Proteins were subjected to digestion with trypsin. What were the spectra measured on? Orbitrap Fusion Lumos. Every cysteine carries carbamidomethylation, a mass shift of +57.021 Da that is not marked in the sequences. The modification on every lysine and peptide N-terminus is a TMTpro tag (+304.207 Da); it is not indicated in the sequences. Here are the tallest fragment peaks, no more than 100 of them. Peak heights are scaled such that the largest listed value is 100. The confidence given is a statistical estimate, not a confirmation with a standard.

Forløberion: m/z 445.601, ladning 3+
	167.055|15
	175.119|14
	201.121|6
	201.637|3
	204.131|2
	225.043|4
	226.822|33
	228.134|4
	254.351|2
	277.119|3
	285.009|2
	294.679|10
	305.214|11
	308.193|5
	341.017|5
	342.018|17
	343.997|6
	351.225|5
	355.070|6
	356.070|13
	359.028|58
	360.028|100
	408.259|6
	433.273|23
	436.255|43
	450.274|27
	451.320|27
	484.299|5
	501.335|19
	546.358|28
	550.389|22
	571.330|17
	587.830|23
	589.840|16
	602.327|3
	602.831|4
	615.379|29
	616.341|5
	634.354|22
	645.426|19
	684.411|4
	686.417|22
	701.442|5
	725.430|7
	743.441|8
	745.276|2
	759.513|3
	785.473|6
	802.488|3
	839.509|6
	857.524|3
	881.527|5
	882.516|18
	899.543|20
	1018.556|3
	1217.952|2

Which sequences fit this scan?
  MPTISGLRR (almost certain)

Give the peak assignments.
436.255 b1, 450.274 y8++, 634.354 b3, 899.543 y8, 882.516 y8-NH3, 571.330 y5-NH3, 175.119 y1, 305.214 tag ion, 294.679 y5++, 408.259 a1, 701.442 y6, 616.341 b3-H2O, 351.225 y6++, 484.299 y4-NH3, 881.527 y8-H2O, 684.411 y6-NH3, 802.488 y7

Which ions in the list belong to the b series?
b1 and b3.

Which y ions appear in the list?
y1, y5, y6, y7 and y8.